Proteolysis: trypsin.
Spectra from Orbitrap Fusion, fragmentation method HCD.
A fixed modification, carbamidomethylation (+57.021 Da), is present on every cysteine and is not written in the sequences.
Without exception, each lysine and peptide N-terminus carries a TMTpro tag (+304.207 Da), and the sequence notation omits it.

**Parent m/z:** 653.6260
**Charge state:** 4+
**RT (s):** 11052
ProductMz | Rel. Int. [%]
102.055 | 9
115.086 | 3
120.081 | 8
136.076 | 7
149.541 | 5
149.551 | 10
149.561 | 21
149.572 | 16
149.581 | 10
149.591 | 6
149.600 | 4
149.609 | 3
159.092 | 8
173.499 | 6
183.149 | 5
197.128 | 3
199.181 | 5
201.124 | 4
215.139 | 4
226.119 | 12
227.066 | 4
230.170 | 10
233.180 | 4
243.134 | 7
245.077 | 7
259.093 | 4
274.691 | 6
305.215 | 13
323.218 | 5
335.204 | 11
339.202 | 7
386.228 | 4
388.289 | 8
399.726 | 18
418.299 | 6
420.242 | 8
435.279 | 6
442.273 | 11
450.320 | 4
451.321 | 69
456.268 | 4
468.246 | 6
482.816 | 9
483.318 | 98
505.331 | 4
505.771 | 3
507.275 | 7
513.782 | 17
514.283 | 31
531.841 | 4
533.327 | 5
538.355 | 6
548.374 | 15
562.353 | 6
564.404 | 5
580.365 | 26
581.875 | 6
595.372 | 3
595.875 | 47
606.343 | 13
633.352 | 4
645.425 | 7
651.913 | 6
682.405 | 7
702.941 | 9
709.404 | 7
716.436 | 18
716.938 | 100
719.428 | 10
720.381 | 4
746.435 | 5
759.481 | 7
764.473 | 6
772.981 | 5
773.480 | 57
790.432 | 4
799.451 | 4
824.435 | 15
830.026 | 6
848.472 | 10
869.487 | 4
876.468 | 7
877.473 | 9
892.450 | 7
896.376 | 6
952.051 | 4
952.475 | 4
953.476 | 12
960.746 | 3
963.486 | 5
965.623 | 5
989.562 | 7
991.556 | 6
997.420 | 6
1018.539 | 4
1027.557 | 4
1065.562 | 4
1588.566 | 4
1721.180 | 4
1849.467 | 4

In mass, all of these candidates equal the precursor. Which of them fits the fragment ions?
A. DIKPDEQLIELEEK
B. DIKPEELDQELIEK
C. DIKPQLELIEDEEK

Candidate C, DIKPQLELIEDEEK. b and y ion matches: 9 for A, 7 for B and 15 for C.

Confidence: 90%
Peak identities:
immonium E 102.055
internal-LE-28 215.139
internal-PQ 226.119
internal-ED-18 227.066
internal-LE 243.134
internal-ED 245.077
internal-EE 259.093
cleaved tag 305.215
internal-PQL 339.202
b1 420.242
y1 451.321
internal-PQLE 468.246
b3(2+) 483.318
a2 505.331
b4(2+) 531.841
b2 533.327
y2-18 562.353
y2 580.365
b5(2+) 595.875
y3 709.404
b7(2+) 716.938
b8-18(2+) 764.473
b8(2+) 773.480
y4 824.435
b9(2+) 830.026
b11(2+) 952.051
y5 953.476
b3 965.623